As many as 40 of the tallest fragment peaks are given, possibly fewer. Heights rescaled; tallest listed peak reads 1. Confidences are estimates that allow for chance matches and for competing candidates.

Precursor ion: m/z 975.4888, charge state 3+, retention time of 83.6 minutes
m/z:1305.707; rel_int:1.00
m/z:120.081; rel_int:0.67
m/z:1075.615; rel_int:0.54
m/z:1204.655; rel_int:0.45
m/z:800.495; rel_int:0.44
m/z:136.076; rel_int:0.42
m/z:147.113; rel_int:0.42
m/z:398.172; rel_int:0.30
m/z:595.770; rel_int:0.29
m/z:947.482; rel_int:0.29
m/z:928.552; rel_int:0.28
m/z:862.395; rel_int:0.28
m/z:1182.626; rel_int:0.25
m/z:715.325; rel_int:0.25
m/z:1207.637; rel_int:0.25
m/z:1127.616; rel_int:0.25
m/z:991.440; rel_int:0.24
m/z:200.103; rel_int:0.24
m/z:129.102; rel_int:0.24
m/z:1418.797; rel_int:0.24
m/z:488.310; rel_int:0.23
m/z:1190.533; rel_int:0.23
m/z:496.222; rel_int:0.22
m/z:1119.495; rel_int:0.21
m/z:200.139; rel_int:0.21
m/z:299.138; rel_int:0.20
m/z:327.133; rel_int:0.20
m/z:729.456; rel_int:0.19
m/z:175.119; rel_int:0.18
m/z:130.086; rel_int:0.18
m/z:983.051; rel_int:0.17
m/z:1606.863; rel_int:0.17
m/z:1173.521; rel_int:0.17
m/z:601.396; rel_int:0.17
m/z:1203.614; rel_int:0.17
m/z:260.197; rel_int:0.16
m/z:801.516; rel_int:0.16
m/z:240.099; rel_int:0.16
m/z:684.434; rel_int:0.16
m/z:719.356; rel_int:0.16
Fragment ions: 120.081 = imm(F), 129.102 = y1-H2O+, 130.086 = y1-NH3+, 147.113 = y1+, 200.103 = internal QA, 240.099 = b2-NH3+, 260.197 = y2+, 488.310 = y4+, 601.396 = y5+, 715.325 = b6+, 729.456 = y6+, 800.495 = y7+, 862.395 = b7+, 928.552 = y8+, 991.440 = b8+, 1075.615 = y9+, 1119.495 = b9+, 1173.521 = b10-NH3+, 1190.533 = b10+, 1204.655 = y10+, 1305.707 = y11+, 1418.797 = y12+, 1606.863 = y14+
ID: QQLSEEFEQAQSTITEFQAQLDLLK (prob. 99%)
Modified residues: none | Formula: C128H202N32O46 | Calculated mass: 2923.4451 Da | Error: -0.2 ppm | Explained intensity: 65% | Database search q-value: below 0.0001 | Measured neutral mass: 2923.445 Da

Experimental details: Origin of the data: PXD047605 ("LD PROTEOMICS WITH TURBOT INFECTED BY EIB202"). Sample species: Scophthalmus maximus. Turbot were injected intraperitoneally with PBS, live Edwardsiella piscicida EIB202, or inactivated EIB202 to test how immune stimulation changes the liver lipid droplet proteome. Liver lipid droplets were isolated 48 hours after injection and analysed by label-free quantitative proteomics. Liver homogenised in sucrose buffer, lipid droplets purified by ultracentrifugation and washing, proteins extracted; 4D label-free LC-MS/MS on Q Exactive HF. Sample details: material: liver lipid droplets; time: 48 hours post-injection; treatment: PBS injection (control). Peptides were generated by digestion with trypsin. Mass spectrometer: Q Exactive HF. Fragmentation method: HCD.